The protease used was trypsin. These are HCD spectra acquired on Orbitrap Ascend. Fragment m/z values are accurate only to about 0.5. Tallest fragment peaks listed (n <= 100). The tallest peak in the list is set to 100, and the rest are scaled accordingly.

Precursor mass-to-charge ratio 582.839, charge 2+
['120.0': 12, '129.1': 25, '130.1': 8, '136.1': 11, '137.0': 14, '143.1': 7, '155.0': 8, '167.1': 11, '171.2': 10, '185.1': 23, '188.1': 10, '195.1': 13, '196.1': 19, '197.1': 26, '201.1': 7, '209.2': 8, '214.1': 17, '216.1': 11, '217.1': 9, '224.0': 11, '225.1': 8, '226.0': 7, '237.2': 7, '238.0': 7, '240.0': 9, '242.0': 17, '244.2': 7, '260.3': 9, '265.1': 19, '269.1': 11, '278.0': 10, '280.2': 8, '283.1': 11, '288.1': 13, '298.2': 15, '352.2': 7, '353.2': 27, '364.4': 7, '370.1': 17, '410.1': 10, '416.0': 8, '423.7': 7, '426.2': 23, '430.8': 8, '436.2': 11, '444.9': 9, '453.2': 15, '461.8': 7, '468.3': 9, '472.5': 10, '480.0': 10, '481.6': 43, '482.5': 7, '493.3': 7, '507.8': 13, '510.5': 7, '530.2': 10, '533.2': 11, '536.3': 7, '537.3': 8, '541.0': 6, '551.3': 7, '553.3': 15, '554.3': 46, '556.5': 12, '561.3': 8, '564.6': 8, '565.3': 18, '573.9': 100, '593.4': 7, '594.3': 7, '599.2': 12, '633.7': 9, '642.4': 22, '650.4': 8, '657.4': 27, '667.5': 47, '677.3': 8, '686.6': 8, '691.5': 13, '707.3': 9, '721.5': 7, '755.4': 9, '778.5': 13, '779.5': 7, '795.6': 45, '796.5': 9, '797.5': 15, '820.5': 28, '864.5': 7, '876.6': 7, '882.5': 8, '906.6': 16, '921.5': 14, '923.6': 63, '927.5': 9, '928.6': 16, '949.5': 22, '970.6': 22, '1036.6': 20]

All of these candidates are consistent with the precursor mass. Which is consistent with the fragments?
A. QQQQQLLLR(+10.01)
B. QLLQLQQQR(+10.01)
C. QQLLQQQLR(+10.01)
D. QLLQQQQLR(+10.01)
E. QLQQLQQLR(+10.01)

The peptide is QLQQLQQLR(+10.01) (E). Matches among the b and y ions: 3 for A, 4 for B, 8 for C, 8 for D and 11 for E.

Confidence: 0.99
Interpreted peaks: 573.9 parent-H2O++; 923.6 y7+; 667.5 y5+; 554.3 y4+; 795.6 y6+; 353.2 b3-NH3+; 426.2 y3+; 185.1 y1+; 1036.6 y8+; 242.0 b2+; 370.1 b3+; 214.1 a2+; 298.2 y2+; 167.1 y1-H2O+; 224.0 b2-H2O+; 796.5 y6+ iso1; 280.2 y2-H2O+; 650.4 y5-NH3+; 593.4 b5-H2O+; 721.5 b6-H2O+; 352.2 b3-H2O+; 536.3 y4-H2O+